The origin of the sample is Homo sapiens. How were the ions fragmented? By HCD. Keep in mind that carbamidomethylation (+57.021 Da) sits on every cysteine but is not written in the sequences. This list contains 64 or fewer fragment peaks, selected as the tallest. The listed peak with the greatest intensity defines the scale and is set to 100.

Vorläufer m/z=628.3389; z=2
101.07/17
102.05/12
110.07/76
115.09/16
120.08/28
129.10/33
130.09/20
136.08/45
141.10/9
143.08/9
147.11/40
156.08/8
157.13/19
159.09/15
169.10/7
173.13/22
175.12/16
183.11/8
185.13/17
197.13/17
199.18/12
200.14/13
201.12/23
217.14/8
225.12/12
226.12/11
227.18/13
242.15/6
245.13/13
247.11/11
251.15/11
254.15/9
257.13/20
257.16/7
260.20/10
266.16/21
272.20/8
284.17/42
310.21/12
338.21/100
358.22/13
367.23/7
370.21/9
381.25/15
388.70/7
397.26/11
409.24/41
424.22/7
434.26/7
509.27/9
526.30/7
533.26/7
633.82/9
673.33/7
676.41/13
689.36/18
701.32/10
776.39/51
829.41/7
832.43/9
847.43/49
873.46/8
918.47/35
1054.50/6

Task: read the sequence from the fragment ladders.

The precursor's neutral mass is 1254.663 Da, given m/z 628.3389 and charge 2+.

For the y series, read from the C-terminus and start from water plus a proton (19.018):
y1 147.11: +128.09 = K
y2 284.17: +137.06 = H
y3 397.26: +113.09 = L/I
y4 526.30: +129.04 = E
y5 689.36: +163.06 = Y
y6 776.39: +87.03 = S
y7 847.43: +71.04 = A
y8 918.47: +71.04 = A
Difference between MH+ and the last y ion: 337.20 = a gap of unknown composition

b series from the N-terminal end, starting value H+ (1.007):
b? 225.12: +224.11 = a gap of unknown composition
b? 338.21: +113.09 = L/I
b? 409.24: +71.03 = A

These steps get as far as (224.11 Da)LAASYELHK, leaving the gaps open. Read L as L or I.

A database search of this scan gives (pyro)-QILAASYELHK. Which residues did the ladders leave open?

(pyro)-QI accounts for the 224.11 gap (calc. 224.116).
The whole peptide comes to 1254.661 Da, against 1254.663 measured.

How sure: 0.99
Peaks accounted for: 101.07 Q immonium; 102.05 E immonium; 110.07 H immonium; 115.09 internal AA-CO; 129.10 y1-H2O+; 130.09 y1-NH3+; 136.08 Y immonium; 143.08 internal AA; 147.11 y1+; 157.13 internal LA-CO; 185.13 internal LA; 197.13 a2+; 199.18 internal IL-CO; 225.12 b2+; 227.18 internal IL; 251.15 internal LH; 266.16 y2-H2O+; 284.17 y2+; 310.21 a3+; 338.21 b3+; 381.25 a4+; 388.70 y6++; 397.26 y3+; 409.24 b4+; 424.22 y7++; 509.27 y4-NH3+; 526.30 y4+; 689.36 y5+; 776.39 y6+; 829.41 y7-H2O+; 847.43 y7+; 918.47 y8+